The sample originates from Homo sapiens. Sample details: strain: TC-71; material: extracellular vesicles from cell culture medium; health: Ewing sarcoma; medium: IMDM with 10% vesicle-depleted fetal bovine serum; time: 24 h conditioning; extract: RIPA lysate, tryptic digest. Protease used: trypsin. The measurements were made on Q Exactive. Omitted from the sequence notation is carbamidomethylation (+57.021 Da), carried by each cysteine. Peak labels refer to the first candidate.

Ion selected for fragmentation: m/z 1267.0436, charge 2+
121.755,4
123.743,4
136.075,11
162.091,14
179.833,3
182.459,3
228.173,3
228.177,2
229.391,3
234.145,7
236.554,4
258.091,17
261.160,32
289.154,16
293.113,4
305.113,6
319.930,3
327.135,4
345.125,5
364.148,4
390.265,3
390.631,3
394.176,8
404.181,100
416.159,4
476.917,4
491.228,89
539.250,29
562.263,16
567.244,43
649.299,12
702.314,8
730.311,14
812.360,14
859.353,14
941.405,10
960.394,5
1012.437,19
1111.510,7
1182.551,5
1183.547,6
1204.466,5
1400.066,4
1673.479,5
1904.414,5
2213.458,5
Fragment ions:
* 136.075 = imm. Y
* 234.145 = y2
* 258.091 = int. PC
* 261.160 = a2
* 289.154 = b2
* 293.113 = int. YE
* 327.135 = int. YY
* 345.125 = int. PCS
* 364.148 = int. AEY
* 394.176 = y3
* 404.181 = b3
* 416.159 = int. SAPC
* 491.228 = y4
* 539.250 = a4
* 562.263 = y5
* 567.244 = b4
* 649.299 = y6
* 702.314 = a5
* 730.311 = b5
* 812.360 = y7
* 859.353 = b6
* 941.405 = y8
* 960.394 = b7
* 1012.437 = y9
* 1111.510 = y10
* 1182.551 = y11
* 1183.547 = y11+i
* 1204.466 = b9
Ranked matches:
  [Delta:H(2)C(2)]-VYDYYETDEFAVAEYSAPCSK	very likely, 90%
PTMs: an acetaldehyde adduct on the N-terminus
Precursor error: +1.9 ppm
Intensity explained: 87%
Bond coverage: 17 of 20
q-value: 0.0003
Protein: Alpha-2-macroglobulin (A2M, Q7SIH1)
Taxon: Bos taurus
Order not fixed by the main ion series: V1-Y2, D8-E9, S20-K21